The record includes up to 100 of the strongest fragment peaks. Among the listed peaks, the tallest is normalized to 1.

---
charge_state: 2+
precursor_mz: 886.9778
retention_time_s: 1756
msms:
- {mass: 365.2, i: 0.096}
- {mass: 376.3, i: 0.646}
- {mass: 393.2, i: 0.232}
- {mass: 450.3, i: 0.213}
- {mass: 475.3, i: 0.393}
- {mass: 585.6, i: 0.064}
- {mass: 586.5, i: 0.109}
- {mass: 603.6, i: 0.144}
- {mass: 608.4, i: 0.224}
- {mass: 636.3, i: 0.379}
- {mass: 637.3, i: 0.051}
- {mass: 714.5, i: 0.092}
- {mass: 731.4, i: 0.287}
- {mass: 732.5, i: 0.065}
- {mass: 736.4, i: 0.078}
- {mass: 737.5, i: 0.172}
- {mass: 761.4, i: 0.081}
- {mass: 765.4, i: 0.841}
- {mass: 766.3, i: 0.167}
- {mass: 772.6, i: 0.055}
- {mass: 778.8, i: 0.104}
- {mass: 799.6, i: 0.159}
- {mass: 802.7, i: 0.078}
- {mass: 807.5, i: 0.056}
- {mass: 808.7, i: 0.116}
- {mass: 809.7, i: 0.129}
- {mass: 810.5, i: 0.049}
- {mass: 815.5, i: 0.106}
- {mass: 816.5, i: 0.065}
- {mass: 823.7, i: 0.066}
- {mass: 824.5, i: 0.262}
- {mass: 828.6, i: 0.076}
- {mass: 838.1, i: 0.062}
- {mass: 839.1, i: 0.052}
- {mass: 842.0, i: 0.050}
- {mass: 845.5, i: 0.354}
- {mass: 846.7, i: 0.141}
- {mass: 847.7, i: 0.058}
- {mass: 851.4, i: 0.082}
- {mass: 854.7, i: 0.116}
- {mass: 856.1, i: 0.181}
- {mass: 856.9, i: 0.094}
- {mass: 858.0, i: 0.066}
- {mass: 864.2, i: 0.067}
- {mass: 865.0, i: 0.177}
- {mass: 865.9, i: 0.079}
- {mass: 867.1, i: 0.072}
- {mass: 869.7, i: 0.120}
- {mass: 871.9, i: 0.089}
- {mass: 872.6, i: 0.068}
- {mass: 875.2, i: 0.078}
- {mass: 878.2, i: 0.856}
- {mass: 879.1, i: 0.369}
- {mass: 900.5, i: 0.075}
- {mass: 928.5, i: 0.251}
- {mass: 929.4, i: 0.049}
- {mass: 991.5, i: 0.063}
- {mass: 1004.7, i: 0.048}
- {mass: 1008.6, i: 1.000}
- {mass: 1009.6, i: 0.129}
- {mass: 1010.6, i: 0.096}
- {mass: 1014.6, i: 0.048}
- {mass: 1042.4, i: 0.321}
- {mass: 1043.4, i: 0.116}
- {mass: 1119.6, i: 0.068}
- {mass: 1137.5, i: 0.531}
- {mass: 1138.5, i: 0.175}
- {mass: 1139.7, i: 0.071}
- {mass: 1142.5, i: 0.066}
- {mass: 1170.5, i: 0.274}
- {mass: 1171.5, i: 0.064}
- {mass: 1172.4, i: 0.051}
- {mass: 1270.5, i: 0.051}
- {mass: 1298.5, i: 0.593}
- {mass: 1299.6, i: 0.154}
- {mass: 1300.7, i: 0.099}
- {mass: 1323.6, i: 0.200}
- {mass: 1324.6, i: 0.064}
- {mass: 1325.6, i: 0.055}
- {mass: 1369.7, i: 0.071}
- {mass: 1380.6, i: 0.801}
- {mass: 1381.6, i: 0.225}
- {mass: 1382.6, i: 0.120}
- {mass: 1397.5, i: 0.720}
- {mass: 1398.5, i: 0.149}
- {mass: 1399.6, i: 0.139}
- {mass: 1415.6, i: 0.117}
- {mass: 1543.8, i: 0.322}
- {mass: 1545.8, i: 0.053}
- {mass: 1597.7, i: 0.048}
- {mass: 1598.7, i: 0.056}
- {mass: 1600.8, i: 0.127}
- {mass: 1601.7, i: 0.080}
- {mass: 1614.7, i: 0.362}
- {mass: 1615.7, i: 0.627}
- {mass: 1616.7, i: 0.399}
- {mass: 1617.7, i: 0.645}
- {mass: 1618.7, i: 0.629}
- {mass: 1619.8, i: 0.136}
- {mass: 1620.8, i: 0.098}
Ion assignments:
1008.6 → y6
878.2 → prec-H2O 2+
765.4 → b4
1380.6 → y9
1397.5 → b9
376.3 → y1
1298.5 → b8
1137.5 → y7
475.3 → y2
636.3 → b3
845.5 → y5
1042.4 → b6
731.4 → y4
1170.5 → b7
928.5 → b5
393.2 → b1
1381.6 → y9 isotope
608.4 → a3
450.3 → b2
1323.6 → y8
1138.5 → y7 isotope
766.3 → b4 isotope
1299.6 → b8 isotope
1398.5 → b9 isotope
1009.6 → y6 isotope
1043.4 → b6 isotope
365.2 → a1
714.5 → y4-NH3
900.5 → a5
1369.7 → a9
1119.6 → y7-H2O
1142.5 → a7
732.5 → y4 isotope
1171.5 → b7 isotope
1324.6 → y8 isotope
991.5 → y6-NH3
637.3 → b3 isotope
1270.5 → a8
929.4 → b5 isotope
Peptide: [TMT6plex]-YGWEYNQQVK[TMT6plex], confident
PTMs: a TMT 6/10/11-plex tag on the N-terminus and a TMT 6/10/11-plex tag on K10 | Error: +6.3 ppm | Share of listed intensity explained: 57% | Cleavages seen: 9 of 9 | Protein match: Thioredoxin reductase 3 (Txnrd3, Q99MD6) | Residues: 239-248 | Species: Mus musculus | Neutral mass: 1771.941 Da

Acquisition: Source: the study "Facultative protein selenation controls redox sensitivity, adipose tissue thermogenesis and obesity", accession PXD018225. This sample is of Mus musculus origin. Protease for the digest: trypsin. Setup: LTQ Orbitrap Velos, CID. Fragments were measured at unit resolution, so match them within 0.5 m/z.